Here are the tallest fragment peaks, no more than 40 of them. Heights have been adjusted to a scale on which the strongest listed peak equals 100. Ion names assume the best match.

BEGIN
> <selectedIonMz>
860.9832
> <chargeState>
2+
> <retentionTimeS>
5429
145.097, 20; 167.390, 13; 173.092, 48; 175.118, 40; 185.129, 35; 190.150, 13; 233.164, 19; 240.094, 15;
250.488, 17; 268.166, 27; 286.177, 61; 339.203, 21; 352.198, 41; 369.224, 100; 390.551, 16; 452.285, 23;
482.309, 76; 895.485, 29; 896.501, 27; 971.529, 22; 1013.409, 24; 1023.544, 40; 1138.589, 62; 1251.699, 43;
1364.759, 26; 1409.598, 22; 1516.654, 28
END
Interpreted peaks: 175.12 is y_1 +R | 369.22 is y_3 +PP | 482.31 is y_4 +L | 895.49 is y_8 | 1023.54 is y_9 +Q | 1138.59 is y_10 +D | 1364.76 is y_12 +LL | 173.09 is b_2 +TA | 286.18 is b_3 +L | 352.20 is y_3-NH3 | 268.17 is b_3-H2O | 339.20 is b_4-H2O | 452.29 is b_5-H2O | 145.10 is a_2 | 185.13 is int(AL)
Sequences that fit:
1. TALALLDQLANDLPPR | 99%
Mods: none
Monoisotopic mass: 1719.9519 Da
Error: -0.1 ppm
Explained intensity: 72%
Observed mass: 1719.952 Da
Order not shown by the fragments: T1-A2, L9-D12

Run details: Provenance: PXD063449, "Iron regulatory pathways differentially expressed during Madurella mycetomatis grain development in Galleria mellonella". The sample is from Madurella mycetomatis. Experimental condition: strain: MM55; material: mycelia; treatment: iron limitation; time: 7 days; medium: iron-deplete yeast nitrogen base with glucose and glutamine, pH 6.5; extract: SDS lysate, FASP tryptic digest. Protease for the digest: trypsin. Acquisition details: instrument Q Exactive, fragmentation HCD.